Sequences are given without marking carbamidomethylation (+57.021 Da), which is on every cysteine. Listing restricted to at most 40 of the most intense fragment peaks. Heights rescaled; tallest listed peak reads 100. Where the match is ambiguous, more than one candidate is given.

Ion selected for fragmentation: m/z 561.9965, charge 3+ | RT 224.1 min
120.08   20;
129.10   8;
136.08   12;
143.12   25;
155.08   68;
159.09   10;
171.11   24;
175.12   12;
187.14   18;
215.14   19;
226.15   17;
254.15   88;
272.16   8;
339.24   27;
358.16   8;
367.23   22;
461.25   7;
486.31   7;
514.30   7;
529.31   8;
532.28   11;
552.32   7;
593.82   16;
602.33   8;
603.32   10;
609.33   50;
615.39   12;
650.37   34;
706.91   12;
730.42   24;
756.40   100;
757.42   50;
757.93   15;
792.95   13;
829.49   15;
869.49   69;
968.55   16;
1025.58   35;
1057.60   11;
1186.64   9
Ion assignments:
129.10: y1-H2O
143.12: a2
171.11: b2
254.15: b3-H2O
272.16: b3
358.16: internal LED
367.23: b4-H2O
529.31: y9^2
593.82: y10^2
615.39: y5
650.37: y11^2
706.91: y12^2
730.42: y6
792.95: y14^2
829.49: y7
1057.60: y9
1186.64: y10
Top hit: VATLLEDLVDAQLRK
Confidence: fairly confident
Other possibilities: none close
Modifications: none
Precursor mass error: +6.5 ppm
Matched intensity: 36%
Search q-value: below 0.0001
Precursor neutral mass: 1682.968 Da
Stretches of unproven order: D7-L8, A11-K15

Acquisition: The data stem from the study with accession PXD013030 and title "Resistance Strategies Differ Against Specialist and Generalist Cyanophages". Recorded for this sample: organism: Synechococcus; treatment: cyanophage infection. For digestion, trypsin was used. Instrument: Q Exactive, HCD.